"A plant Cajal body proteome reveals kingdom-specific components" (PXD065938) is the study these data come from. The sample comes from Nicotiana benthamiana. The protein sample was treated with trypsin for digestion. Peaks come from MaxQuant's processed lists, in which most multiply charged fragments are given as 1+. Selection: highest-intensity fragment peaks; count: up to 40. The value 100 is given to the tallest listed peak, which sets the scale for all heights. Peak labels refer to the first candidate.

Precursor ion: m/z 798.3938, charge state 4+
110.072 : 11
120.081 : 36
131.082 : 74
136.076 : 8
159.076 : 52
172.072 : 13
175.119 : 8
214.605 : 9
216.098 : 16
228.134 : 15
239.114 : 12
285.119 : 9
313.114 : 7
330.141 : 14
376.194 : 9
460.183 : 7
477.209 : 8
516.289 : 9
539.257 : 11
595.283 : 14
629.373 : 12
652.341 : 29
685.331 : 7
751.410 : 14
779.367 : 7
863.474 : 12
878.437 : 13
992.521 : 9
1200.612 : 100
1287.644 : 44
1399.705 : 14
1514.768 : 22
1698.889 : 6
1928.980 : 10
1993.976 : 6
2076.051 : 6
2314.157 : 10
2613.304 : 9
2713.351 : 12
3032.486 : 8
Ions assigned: 175.12 y1 | 376.19 y3 | 539.26 y4 | 652.34 y5 | 751.41 y6 | 1200.61 y10 | 1287.64 y11 | 1514.77 y13 | 1698.89 y15 | 1928.98 y17 | 2076.05 y18 | 2314.16 y20 | 2613.30 y23 | 3032.49 y27 | 159.08 b2 | 216.10 b3 | 330.14 b4 | 477.21 b5 | 313.11 b4-NH3 | 460.18 b5-NH3 | 131.08 a2 | 172.07 GN internal | 228.13 IN internal | 239.11 TH internal | 110.07 Imm-H | 120.08 Imm-F | 136.08 Imm-Y
Proposed sequence: SAGNFTDAITHFTEAINLSPTNHVLYSNR (prob. 99%)
Modifications: none
Formula: C140H212N40O46
Precursor mass error: -0.6 ppm
Intensity explained: 81%
Cleavages seen: 17 of 28
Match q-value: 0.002
Precursor neutral mass: 3189.546 Da